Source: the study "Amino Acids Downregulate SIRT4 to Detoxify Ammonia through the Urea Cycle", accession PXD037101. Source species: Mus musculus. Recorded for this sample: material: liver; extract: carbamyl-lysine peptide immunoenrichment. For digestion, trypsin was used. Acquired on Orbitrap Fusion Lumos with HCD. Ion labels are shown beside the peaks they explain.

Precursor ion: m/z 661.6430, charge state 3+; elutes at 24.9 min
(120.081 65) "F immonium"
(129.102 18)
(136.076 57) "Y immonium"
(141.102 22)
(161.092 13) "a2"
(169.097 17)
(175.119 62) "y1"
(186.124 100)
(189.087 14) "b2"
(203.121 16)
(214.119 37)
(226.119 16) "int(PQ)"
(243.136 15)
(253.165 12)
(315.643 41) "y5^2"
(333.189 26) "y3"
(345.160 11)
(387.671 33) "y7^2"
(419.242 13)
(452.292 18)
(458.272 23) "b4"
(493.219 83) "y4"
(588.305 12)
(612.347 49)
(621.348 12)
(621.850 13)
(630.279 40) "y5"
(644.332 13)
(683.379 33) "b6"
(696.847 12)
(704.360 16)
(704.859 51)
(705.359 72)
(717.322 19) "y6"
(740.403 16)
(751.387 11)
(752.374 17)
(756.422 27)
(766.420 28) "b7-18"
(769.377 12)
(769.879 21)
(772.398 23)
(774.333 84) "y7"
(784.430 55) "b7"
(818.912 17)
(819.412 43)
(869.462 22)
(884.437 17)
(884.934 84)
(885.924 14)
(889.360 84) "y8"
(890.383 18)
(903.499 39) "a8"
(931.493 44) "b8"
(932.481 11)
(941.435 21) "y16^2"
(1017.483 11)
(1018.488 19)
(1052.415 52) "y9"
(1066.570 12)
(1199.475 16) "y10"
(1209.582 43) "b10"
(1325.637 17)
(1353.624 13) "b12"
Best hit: TSLRPQTFYDGSHC[Carbamidomethyl]SAR
Confidence in the match: 99%
Alternatives: n/a
Elemental formula: C83H127N27O28S | Calculated monoisotopic mass: 1981.9065 Da | Precursor error: +0.4 ppm | Backbone bonds with an ion: 13 of 16 | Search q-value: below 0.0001 | Stretches of unproven order: L3-R4, P5-Q6, S15-A16